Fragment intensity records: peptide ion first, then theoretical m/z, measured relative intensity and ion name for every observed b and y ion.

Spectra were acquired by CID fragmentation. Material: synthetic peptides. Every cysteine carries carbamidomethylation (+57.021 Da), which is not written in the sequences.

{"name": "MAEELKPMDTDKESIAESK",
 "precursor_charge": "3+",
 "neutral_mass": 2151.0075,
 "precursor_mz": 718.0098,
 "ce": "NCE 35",
 "data": [[234.145, 0.24, "y2"], [274.158, 0.01, "y5²⁺"], [332.127, 0.15, "b3"], [351.678, 0.02, "b6²⁺"], [363.187, 0.04, "y3"], [382.195, 0.04, "y7²⁺"], [400.205, 0.04, "b7²⁺"], [434.225, 0.19, "y4"], [446.243, 0.28, "y8²⁺"], [461.170, 0.19, "b4"], [523.238, 0.05, "b9²⁺"], [547.309, 0.19, "y5"], [554.280, 1.00, "y10²⁺"], [574.254, 0.28, "b5"], [634.341, 0.07, "y6"], [677.314, 0.26, "y12²⁺"], [695.323, 0.21, "b12²⁺"], [702.349, 0.26, "b6"], [725.840, 0.23, "y13²⁺"], [759.844, 0.07, "b13²⁺"], [763.383, 0.47, "y7"], [789.888, 0.55, "y14²⁺"], [799.402, 0.11, "b7"], [803.360, 0.13, "b14²⁺"], [846.430, 0.39, "y15²⁺"], [859.902, 0.08, "b15²⁺"], [891.478, 0.23, "y8"], [895.421, 0.16, "b16²⁺"], [910.951, 0.39, "y16²⁺"], [930.442, 0.27, "b8"], [959.942, 0.60, "b17²⁺"], [975.472, 0.64, "y17²⁺"], [1003.458, 0.17, "b18²⁺"], [1006.505, 0.10, "y9"], [1045.469, 0.30, "b9"], [1107.553, 0.14, "y10"], [1146.517, 0.09, "b10"], [1222.580, 0.06, "y11"], [1261.544, 0.15, "b11"], [1450.673, 0.08, "y13"]]}

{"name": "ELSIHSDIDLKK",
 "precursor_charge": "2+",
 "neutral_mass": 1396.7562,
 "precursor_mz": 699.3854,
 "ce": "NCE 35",
 "data": [[243.134, 0.06, "b2"], [275.208, 0.03, "y2"], [330.166, 0.07, "b3"], [334.174, 0.02, "b6²⁺"], [366.219, 0.04, "y6²⁺"], [388.292, 0.24, "y3"], [443.250, 0.04, "b4"], [448.230, 0.10, "b8²⁺"], [478.264, 0.11, "y8²⁺"], [503.319, 0.08, "y4"], [534.806, 0.10, "y9²⁺"], [562.285, 0.15, "b10²⁺"], [578.322, 0.54, "y10²⁺"], [580.309, 0.29, "b5"], [616.403, 0.37, "y5"], [626.333, 0.29, "b11²⁺"], [634.864, 0.57, "y11²⁺"], [667.341, 1.00, "b6"], [731.430, 0.03, "y6"], [782.368, 0.23, "b7"], [818.462, 0.33, "y7"], [895.452, 0.11, "b8"], [955.521, 0.47, "y8"], [1010.479, 0.32, "b9"], [1068.605, 0.06, "y9"], [1123.563, 0.23, "b10"], [1155.637, 0.16, "y10"], [1251.658, 0.17, "b11"], [1268.721, 0.05, "y11"]]}

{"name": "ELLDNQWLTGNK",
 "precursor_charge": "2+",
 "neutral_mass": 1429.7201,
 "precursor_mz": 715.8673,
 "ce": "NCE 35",
 "data": [[243.134, 0.11, "b2"], [261.156, 0.05, "y2"], [318.177, 0.30, "y3"], [356.218, 0.06, "b3"], [419.225, 1.00, "y4"], [471.245, 0.07, "b4"], [480.749, 0.01, "y8²⁺"], [532.309, 0.50, "y5"], [538.262, 0.06, "y9²⁺"], [585.288, 0.15, "b5"], [594.804, 0.48, "y10²⁺"], [651.346, 0.06, "y11²⁺"], [718.388, 0.01, "y6"], [846.447, 0.23, "y7"], [899.426, 0.15, "b7"], [960.490, 0.30, "y8"], [1012.510, 0.22, "b8"], [1075.517, 0.58, "y9"], [1113.557, 0.15, "b9"], [1170.579, 0.02, "b10"], [1188.601, 0.24, "y10"], [1284.622, 0.07, "b11"]]}

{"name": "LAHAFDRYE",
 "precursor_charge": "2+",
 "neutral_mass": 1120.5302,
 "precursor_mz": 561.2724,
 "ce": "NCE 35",
 "data": [[185.128, 0.01, "b2"], [197.116, 0.01, "b4²⁺"], [311.124, 0.01, "y2"], [322.187, 0.11, "b3"], [328.164, 0.01, "b6²⁺"], [365.164, 0.02, "y5²⁺"], [393.224, 0.07, "b4"], [400.682, 0.01, "y6²⁺"], [406.214, 0.02, "b7²⁺"], [467.225, 0.04, "y3"], [469.212, 1.00, "y7²⁺"], [487.746, 0.08, "b8²⁺"], [504.730, 0.10, "y8²⁺"], [540.293, 0.03, "b5"], [582.252, 0.06, "y4"], [655.320, 0.03, "b6"], [729.320, 0.22, "y5"], [800.357, 0.26, "y6"], [811.421, 0.01, "b7"], [937.416, 0.03, "y7"], [974.484, 0.01, "b8"], [1008.453, 0.01, "y8"]]}

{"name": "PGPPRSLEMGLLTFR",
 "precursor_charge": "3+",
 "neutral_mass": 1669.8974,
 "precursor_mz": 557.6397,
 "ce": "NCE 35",
 "data": [[161.597, 0.01, "y2²⁺"], [175.119, 0.10, "y1"], [212.121, 0.02, "y3²⁺"], [252.134, 0.02, "b3"], [253.148, 0.05, "b5²⁺"], [268.663, 0.06, "y4²⁺"], [322.187, 0.12, "y2"], [325.205, 0.02, "y5²⁺"], [349.187, 0.02, "b4"], [353.206, 0.10, "b7²⁺"], [417.727, 0.20, "b8²⁺"], [419.236, 0.04, "y7²⁺"], [423.235, 0.44, "y3"], [483.247, 0.29, "b9²⁺"], [505.288, 0.21, "b5"], [536.319, 0.98, "y4"], [540.299, 1.00, "y9²⁺"], [568.300, 0.18, "b11²⁺"], [592.320, 0.04, "b6"], [624.842, 0.30, "b12²⁺"], [649.403, 0.16, "y5"], [675.366, 0.05, "b13²⁺"], [705.404, 0.15, "b7"], [706.425, 0.45, "y6"], [710.392, 0.17, "y12²⁺"], [748.900, 0.07, "b14²⁺"], [758.919, 0.62, "y13²⁺"], [787.430, 0.58, "y14²⁺"], [834.447, 0.14, "b8"], [837.465, 0.12, "y7"], [965.487, 0.05, "b9"], [966.508, 0.08, "y8"], [1022.509, 0.07, "b10"], [1079.592, 0.01, "y9"], [1135.593, 0.03, "b11"], [1166.624, 0.01, "y10"]]}

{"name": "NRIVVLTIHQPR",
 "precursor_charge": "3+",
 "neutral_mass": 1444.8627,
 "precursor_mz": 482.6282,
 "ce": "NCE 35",
 "data": [[136.079, 0.01, "b2²⁺"], [175.119, 0.10, "y1"], [192.621, 0.01, "b3²⁺"], [242.156, 0.05, "b4²⁺"], [269.148, 0.38, "y4²⁺"], [271.151, 0.02, "b2"], [272.172, 0.22, "y2"], [291.690, 0.03, "b5²⁺"], [325.690, 0.22, "y5²⁺"], [348.232, 0.04, "b6²⁺"], [376.214, 0.29, "y6²⁺"], [384.235, 0.05, "b3"], [398.756, 0.20, "b7²⁺"], [400.230, 0.44, "y3"], [432.756, 0.46, "y7²⁺"], [455.298, 0.14, "b8²⁺"], [483.304, 0.01, "b4"], [523.827, 0.16, "b9²⁺"], [531.825, 0.03, "y9²⁺"], [537.289, 1.00, "y4"], [582.372, 0.34, "b5"], [587.856, 0.18, "b10²⁺"], [588.367, 0.20, "y10²⁺"], [636.383, 0.09, "b11²⁺"], [650.373, 0.41, "y5"], [666.417, 0.12, "y11²⁺"], [695.456, 0.25, "b6"], [751.421, 0.29, "y6"], [796.504, 0.25, "b7"], [864.505, 0.03, "y7"], [909.588, 0.23, "b8"], [963.573, 0.01, "y8"], [1046.647, 0.01, "b9"]]}

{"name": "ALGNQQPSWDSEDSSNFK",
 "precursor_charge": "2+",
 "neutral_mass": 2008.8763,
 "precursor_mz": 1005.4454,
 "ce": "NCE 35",
 "data": [[294.181, 0.01, "y2"], [356.193, 0.01, "b4"], [408.224, 0.02, "y3"], [484.251, 0.04, "b5"], [495.256, 0.02, "y4"], [582.288, 0.06, "y5"], [607.752, 0.01, "y10²⁺"], [612.310, 0.12, "b6"], [651.268, 0.01, "y11²⁺"], [697.315, 0.05, "y6"], [699.794, 0.01, "y12²⁺"], [709.363, 0.01, "b7"], [763.823, 0.01, "y13²⁺"], [796.395, 0.01, "b8"], [826.358, 0.03, "y7"], [827.853, 0.02, "y14²⁺"], [884.874, 0.02, "y15²⁺"], [913.385, 0.29, "y16²⁺"], [913.390, 0.29, "y8"], [969.927, 0.01, "y17²⁺"], [982.474, 0.04, "b9"], [1028.417, 0.17, "y9"], [1097.501, 0.06, "b10"], [1184.533, 0.01, "b11"], [1214.496, 0.06, "y10"], [1301.528, 0.04, "y11"], [1313.576, 0.02, "b12"], [1398.581, 1.00, "y12"], [1428.603, 0.05, "b13"], [1515.635, 0.01, "b14"], [1526.639, 0.06, "y13"], [1602.667, 0.02, "b15"], [1654.698, 0.01, "y14"], [1716.710, 0.01, "b16"], [1768.741, 0.01, "y15"], [1825.762, 0.01, "y16"], [1863.778, 0.01, "b17"]]}

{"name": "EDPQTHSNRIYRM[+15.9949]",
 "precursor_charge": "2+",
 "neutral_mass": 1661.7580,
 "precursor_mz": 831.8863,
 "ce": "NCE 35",
 "data": [[322.154, 0.01, "y2"], [434.727, 0.01, "y6²⁺"], [470.188, 0.01, "b4"], [485.218, 0.01, "y3"], [546.772, 0.01, "y8²⁺"], [571.236, 0.01, "b5"], [597.296, 0.01, "y9²⁺"], [598.302, 0.01, "y4"], [661.325, 0.01, "y10²⁺"], [671.313, 0.01, "b11²⁺"], [708.295, 0.01, "b6"], [709.852, 1.00, "y11²⁺"], [749.363, 0.03, "b12²⁺"], [767.365, 0.03, "y12²⁺"], [795.327, 0.01, "b7"], [955.478, 0.01, "y7"], [1065.471, 0.01, "b9"], [1178.555, 0.01, "b10"], [1341.618, 0.01, "b11"]]}

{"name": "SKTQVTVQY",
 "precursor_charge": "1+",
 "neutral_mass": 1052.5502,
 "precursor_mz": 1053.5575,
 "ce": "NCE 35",
 "data": [[310.140, 0.01, "y2"], [317.182, 0.01, "b3"], [409.208, 0.01, "y3"], [445.241, 0.04, "b4"], [510.256, 0.02, "y4"], [544.309, 0.34, "b5"], [609.324, 0.07, "y5"], [645.357, 0.19, "b6"], [737.383, 0.06, "y6"], [744.425, 1.00, "b7"], [838.430, 0.06, "y7"], [872.484, 0.71, "b8"], [966.525, 0.01, "y8"]]}

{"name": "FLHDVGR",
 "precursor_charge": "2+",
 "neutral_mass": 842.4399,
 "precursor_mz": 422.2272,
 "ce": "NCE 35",
 "data": [[175.119, 0.01, "y1"], [232.140, 0.01, "y2"], [257.126, 0.01, "b4²⁺"], [261.160, 0.04, "b2"], [292.151, 1.00, "y5²⁺"], [306.661, 0.01, "b5²⁺"], [331.209, 0.10, "y3"], [335.171, 0.01, "b6²⁺"], [348.693, 0.10, "y6²⁺"], [398.219, 0.10, "b3"], [446.236, 0.20, "y4"], [513.246, 0.04, "b4"], [583.295, 0.30, "y5"], [612.314, 0.01, "b5"], [669.336, 0.01, "b6"], [696.379, 0.01, "y6"]]}

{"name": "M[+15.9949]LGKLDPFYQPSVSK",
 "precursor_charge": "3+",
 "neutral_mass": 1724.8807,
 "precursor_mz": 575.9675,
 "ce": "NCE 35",
 "data": [[167.110, 0.01, "y3²⁺"], [234.145, 0.05, "y2"], [259.153, 0.03, "y5²⁺"], [261.127, 0.06, "b2"], [280.167, 0.01, "b5²⁺"], [318.148, 0.01, "b3"], [323.182, 0.02, "y6²⁺"], [333.213, 0.02, "y3"], [337.681, 0.05, "b6²⁺"], [386.207, 0.10, "b7²⁺"], [404.714, 0.20, "y7²⁺"], [420.245, 0.02, "y4"], [446.243, 0.19, "b4"], [459.741, 0.38, "b8²⁺"], [478.248, 0.01, "y8²⁺"], [517.298, 1.00, "y5"], [526.774, 0.58, "y9²⁺"], [541.273, 0.41, "b9²⁺"], [559.327, 0.05, "b5"], [584.288, 0.01, "y10²⁺"], [605.302, 0.72, "b10²⁺"], [640.830, 0.01, "y11²⁺"], [645.357, 0.38, "y6"], [653.829, 0.01, "b11²⁺"], [674.354, 0.22, "b6"], [704.877, 0.01, "y12²⁺"], [733.388, 0.53, "y13²⁺"], [746.879, 0.03, "b13²⁺"], [771.407, 0.06, "b7"], [789.930, 0.04, "y14²⁺"], [790.395, 0.10, "b14²⁺"], [808.420, 0.59, "y7"], [918.475, 0.29, "b8"], [955.488, 0.02, "y8"], [1052.541, 0.05, "y9"], [1081.539, 0.06, "b9"], [1209.597, 0.01, "b10"], [1280.652, 0.01, "y11"]]}

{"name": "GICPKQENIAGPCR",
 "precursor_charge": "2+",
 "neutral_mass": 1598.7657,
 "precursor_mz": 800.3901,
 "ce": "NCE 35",
 "data": [[331.143, 0.05, "b3"], [335.150, 0.01, "y2"], [407.200, 0.01, "b7²⁺"], [428.196, 0.01, "b4"], [432.202, 0.06, "y3"], [489.224, 0.24, "y4"], [522.748, 0.01, "y9²⁺"], [556.282, 0.21, "b10²⁺"], [556.291, 0.21, "b5"], [560.261, 0.27, "y5"], [586.796, 0.15, "y10²⁺"], [635.322, 1.00, "y11²⁺"], [673.345, 0.07, "y6"], [684.350, 0.05, "b6"], [713.334, 0.01, "b13²⁺"], [715.337, 0.80, "y12²⁺"], [771.879, 0.02, "y13²⁺"], [787.388, 0.18, "y7"], [813.392, 0.03, "b7"], [916.431, 0.25, "y8"], [927.435, 0.02, "b8"], [1040.519, 0.06, "b9"], [1044.489, 0.34, "y9"], [1111.556, 0.11, "b10"], [1168.578, 0.05, "b11"], [1172.584, 0.05, "y10"], [1265.631, 0.01, "b12"], [1269.637, 0.54, "y11"], [1425.661, 0.01, "b13"], [1429.667, 0.02, "y12"]]}

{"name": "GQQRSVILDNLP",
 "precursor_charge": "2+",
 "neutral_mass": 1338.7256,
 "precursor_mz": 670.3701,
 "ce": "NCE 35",
 "data": [[229.155, 0.01, "y2"], [343.198, 0.04, "y3"], [385.219, 0.01, "b7²⁺"], [458.225, 0.03, "y4"], [470.247, 0.01, "b4"], [513.801, 0.01, "y9²⁺"], [556.296, 0.15, "b10²⁺"], [557.279, 0.05, "b5"], [571.309, 0.04, "y5"], [612.838, 1.00, "b11²⁺"], [656.347, 0.07, "b6"], [684.393, 0.01, "y6"], [769.432, 0.08, "b7"], [783.461, 0.01, "y7"], [870.493, 0.01, "y8"], [882.516, 0.05, "b8"], [997.543, 0.02, "b9"], [1111.585, 0.03, "b10"], [1154.653, 0.01, "y10"], [1224.670, 0.07, "b11"]]}

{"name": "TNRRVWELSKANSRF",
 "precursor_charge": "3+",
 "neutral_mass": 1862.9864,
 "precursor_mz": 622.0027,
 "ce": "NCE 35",
 "data": [[205.113, 0.01, "y3²⁺"], [216.098, 0.07, "b2"], [262.135, 0.04, "y4²⁺"], [264.654, 0.10, "b4²⁺"], [314.188, 0.05, "b5²⁺"], [322.187, 0.07, "y2"], [361.701, 0.09, "y6²⁺"], [372.199, 0.04, "b3"], [405.217, 0.09, "y7²⁺"], [407.228, 0.07, "b6²⁺"], [409.219, 0.06, "y3"], [461.759, 0.12, "y8²⁺"], [471.749, 0.61, "b7²⁺"], [523.262, 0.31, "y4"], [526.280, 0.09, "y9²⁺"], [528.291, 0.33, "b8²⁺"], [528.300, 0.33, "b4"], [571.807, 0.37, "b9²⁺"], [594.299, 1.00, "y5"], [627.369, 0.07, "b5"], [635.854, 0.19, "b10²⁺"], [668.854, 0.05, "y11²⁺"], [671.373, 0.09, "b11²⁺"], [722.394, 0.40, "y6"], [746.905, 0.17, "y12²⁺"], [771.910, 0.12, "b13²⁺"], [809.426, 0.51, "y7"], [813.448, 0.07, "b6"], [824.955, 0.05, "y13²⁺"], [849.961, 0.43, "b14²⁺"], [922.510, 0.39, "y8"], [942.490, 0.03, "b7"], [1051.553, 0.07, "y9"], [1055.574, 0.01, "b8"], [1142.607, 0.01, "b9"], [1237.632, 0.04, "y10"], [1336.701, 0.03, "y11"]]}